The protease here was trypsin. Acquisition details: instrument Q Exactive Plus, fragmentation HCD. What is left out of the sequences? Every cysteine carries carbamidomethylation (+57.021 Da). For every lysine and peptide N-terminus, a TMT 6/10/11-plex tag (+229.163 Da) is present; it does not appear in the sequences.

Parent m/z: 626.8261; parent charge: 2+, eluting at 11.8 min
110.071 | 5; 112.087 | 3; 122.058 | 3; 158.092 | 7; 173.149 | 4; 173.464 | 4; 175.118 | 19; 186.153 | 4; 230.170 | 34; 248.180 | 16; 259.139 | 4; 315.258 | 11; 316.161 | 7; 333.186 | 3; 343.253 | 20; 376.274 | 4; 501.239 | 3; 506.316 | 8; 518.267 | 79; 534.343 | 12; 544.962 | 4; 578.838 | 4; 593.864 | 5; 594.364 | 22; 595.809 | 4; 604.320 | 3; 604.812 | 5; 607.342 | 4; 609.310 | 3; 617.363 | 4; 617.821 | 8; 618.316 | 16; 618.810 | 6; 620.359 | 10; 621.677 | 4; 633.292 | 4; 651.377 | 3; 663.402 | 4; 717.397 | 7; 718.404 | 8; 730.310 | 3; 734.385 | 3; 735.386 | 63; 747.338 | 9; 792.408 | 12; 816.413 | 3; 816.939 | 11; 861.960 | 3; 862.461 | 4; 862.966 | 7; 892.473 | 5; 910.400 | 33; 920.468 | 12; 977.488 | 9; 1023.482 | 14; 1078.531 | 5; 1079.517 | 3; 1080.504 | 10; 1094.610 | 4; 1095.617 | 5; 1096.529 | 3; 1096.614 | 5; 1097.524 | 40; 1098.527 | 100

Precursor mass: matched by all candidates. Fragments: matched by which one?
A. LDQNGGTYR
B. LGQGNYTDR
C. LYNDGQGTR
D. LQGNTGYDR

Option C: LYNDGQGTR. The counts of b and y ions that match are 4 for A, 5 for B, 14 for C and 4 for D.

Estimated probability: 99%
Peak assignments: y5 518.267 | b4 735.386 | tag ion 230.170 | y8 910.400 | b1 343.253 | y1 175.118 | precursor-NH3^2 618.316 | b6 920.468 | b5 792.408 | a1 315.258 | b3 620.359 | y7 747.338 | b7 977.488 | precursor-H2O^2 617.821 | b2 506.316 | y1-NH3 158.092 | y3-NH3 316.161 | a6 892.473 | b8 1078.531 | y2-NH3 259.139 | y6 633.292 | y5-NH3 501.239 | y7-NH3 730.310 | immonium R-NH3 112.087 | y3 333.186